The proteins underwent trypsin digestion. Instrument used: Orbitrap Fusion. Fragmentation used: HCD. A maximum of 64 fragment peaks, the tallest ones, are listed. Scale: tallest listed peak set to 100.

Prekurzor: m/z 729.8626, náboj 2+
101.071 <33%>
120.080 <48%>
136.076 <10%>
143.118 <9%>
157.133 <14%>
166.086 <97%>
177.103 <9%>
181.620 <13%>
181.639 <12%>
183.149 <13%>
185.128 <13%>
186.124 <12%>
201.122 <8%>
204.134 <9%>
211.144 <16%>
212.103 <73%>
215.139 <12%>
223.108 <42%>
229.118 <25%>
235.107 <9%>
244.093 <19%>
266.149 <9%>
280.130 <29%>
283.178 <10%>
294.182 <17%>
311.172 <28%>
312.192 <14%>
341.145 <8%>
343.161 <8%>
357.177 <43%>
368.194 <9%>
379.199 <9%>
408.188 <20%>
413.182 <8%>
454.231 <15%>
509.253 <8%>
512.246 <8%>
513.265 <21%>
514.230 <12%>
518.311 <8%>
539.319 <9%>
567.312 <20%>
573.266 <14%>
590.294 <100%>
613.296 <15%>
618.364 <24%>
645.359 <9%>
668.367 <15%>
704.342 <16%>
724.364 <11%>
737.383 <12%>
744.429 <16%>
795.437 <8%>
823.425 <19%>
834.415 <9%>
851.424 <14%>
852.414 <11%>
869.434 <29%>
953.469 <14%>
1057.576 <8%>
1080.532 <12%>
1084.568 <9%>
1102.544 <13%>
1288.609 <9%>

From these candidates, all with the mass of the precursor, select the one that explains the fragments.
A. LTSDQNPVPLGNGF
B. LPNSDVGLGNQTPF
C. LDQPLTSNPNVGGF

Pick C, LDQPLTSNPNVGGF. How many b and y ions match? 3 for A, 2 for B and 14 for C.

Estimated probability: 0.99
What each peak is:
101.071: Imm-Q
120.080: Imm-F
166.086: y1+
183.149: int. PL-CO
201.122: a2+
211.144: int. PL
212.103: int. NP
215.139: int. LT
223.108: y2+
229.118: b2+
244.093: int. DQ
280.130: y3+
294.182: int. PLT-H2O
311.172: int. PNV
312.192: int. PLT
341.145: int. DQP
357.177: b3+
368.194: int. PNVG
379.199: y4+
413.182: int. SNPN
454.231: b4+
513.265: int. PLTSN
539.319: a5+
567.312: b5+
573.266: y6-NH3+
590.294: y6+
668.367: b6+
704.342: y7+
737.383: b7-H2O+
851.424: b8-H2O+
852.414: b8-NH3+
869.434: b8+
1080.532: b10+
1102.544: y11+